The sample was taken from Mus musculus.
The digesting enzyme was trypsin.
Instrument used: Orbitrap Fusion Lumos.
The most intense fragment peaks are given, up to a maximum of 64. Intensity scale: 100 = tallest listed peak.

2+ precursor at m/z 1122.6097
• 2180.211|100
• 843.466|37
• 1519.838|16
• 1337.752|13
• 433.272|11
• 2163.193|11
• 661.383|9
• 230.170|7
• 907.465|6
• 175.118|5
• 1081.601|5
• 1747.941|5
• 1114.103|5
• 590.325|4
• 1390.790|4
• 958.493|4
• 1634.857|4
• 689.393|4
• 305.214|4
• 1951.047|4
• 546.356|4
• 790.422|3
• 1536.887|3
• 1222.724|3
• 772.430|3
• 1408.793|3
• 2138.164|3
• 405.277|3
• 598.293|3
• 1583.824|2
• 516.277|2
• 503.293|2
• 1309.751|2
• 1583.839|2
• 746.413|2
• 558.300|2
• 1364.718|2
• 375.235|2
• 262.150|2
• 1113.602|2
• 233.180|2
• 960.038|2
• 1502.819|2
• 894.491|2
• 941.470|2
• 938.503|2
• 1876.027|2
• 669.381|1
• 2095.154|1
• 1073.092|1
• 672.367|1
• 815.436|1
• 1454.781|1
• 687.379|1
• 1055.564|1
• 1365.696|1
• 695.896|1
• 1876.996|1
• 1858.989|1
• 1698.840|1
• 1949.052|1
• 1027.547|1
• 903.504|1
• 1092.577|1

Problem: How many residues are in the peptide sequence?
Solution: The peptide has 14 residues.

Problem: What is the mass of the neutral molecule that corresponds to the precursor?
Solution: It is 2243.205 Da, since (m/z − 1.00728) × 2 gives that value.

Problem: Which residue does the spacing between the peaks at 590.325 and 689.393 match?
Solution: For a gap of 99.068, the match is valine (V), with residue mass 99.068.

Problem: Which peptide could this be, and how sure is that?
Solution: (tmtpro)-QLDEK(tmtpro)DAM(ox)VSQLSR 99%

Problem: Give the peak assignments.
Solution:
y8-CH4SO: 843.466
y11-CH4SO: 1519.838
b6: 1337.752
b1: 433.272
b3: 661.383
y8: 907.465
y1: 175.118
y13-CH4SO: 1747.941
precursor-NH3²⁺: 1114.103
y5: 590.325
b7-H2O: 1390.790
y9-CH4SO: 958.493
y12-CH4SO: 1634.857
y6: 689.393
cleaved tag: 305.214
b2: 546.356
b4: 790.422
b5: 1222.724
y7-CH4SO: 772.430
b7: 1408.793
a1: 405.277
y4: 503.293
a6: 1309.751
y11: 1583.839
y3: 375.235
y2: 262.150
precursor-H2O²⁺: 1113.602
y6-NH3: 672.367
y10: 1454.781
b7-H2O²⁺: 695.896

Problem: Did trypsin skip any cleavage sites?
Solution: Yes; the enzyme missed 1, after K5.

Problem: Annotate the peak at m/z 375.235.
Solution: m/z 375.235, ion y3, the last 3 residues (LSR), charge 1+.

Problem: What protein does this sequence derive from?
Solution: Myosin-4 (Myh4, Q5SX39), residues 1294 to 1307.

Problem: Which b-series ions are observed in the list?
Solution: b1, b2, b3, b4, b5, b6 and b7.